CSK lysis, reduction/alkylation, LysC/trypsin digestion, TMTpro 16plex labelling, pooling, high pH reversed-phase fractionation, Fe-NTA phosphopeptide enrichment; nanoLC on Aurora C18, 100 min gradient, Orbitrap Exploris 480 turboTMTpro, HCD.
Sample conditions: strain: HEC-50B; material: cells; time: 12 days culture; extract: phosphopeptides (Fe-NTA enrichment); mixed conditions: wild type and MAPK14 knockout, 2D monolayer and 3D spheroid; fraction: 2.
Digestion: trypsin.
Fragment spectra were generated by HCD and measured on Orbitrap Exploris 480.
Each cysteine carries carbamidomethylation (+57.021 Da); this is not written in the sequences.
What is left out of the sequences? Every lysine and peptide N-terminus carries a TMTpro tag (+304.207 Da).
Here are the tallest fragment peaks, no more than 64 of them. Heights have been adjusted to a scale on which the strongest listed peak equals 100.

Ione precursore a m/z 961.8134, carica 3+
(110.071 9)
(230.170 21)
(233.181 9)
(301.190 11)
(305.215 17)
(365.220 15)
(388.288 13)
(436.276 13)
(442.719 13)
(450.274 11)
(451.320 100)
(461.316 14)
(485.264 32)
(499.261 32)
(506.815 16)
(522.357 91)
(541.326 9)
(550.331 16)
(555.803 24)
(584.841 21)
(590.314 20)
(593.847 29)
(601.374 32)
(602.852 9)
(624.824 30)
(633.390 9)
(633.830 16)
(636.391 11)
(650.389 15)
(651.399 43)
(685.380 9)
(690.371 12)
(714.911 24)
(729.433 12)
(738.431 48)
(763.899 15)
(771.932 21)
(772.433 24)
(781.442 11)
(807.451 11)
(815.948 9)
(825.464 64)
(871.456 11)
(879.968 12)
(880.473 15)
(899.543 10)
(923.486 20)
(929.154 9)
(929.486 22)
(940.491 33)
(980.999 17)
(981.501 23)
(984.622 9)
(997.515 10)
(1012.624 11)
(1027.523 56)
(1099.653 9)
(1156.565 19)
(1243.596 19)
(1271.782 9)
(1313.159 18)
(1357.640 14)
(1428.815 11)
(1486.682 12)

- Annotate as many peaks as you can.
  451.32 -> y1 +K; 522.36 -> y2 +A; 651.40 -> y3 +E; 738.43 -> y4 +S; 825.46 -> y5 +S; 940.49 -> y6 +D; 1027.52 -> y7 +S; 1156.57 -> y8 +E; 1243.60 -> y9 +S; 1357.64 -> y10 +N; 1486.68 -> y11 +E; 461.32 -> b1 +R; 442.72 -> b5^2+; 997.52 -> b6 +L; 499.26 -> b6^2+; 555.80 -> b7^2+ +L; 763.90 -> b11^2+; 633.39 -> y3-H2O; 807.45 -> y5-H2O; 601.37 -> b3-H3PO4; 301.19 -> b3-H3PO4^2+; 729.43 -> b4-H3PO4; 365.22 -> b4-H3PO4^2+; 899.54 -> b6-H3PO4; 450.27 -> b6-H3PO4^2+; 1012.62 -> b7-H3PO4; 506.82 -> b7-H3PO4^2+; 1099.65 -> b8-H3PO4; 550.33 -> b8-H3PO4^2+; 590.31 -> b8-H2O^2+; 593.85 -> b9-H3PO4^2+; 633.83 -> b9-H2O^2+; 650.39 -> b10-H3PO4^2+; 690.37 -> b10-H2O^2+; 1428.82 -> b11-H3PO4; 714.91 -> b11-H3PO4^2+; 771.93 -> b12-H3PO4^2+; 879.97 -> b14-H3PO4^2+; 923.49 -> b15-H3PO4^2+; 981.00 -> b16-H3PO4^2+; 929.15 -> parent-H3PO4^3+; 305.22 -> intact tag; 772.43 -> b12-H3PO4^2+ M+1; 880.47 -> b14-H3PO4^2+ M+1; 929.49 -> parent-H3PO4^3+ M+1; 981.50 -> b16-H3PO4^2+ M+1

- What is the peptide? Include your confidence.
  - RAS[Phospho]QGLLSSIENSESDSSEAK - almost certain

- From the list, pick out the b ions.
  b1, b5, b6, b7 and b11.

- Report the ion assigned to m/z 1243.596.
  m/z 1243.596 is y9: the last 9 residues (SESDSSEAK), charge 1+.

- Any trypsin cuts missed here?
  1 found, after R1.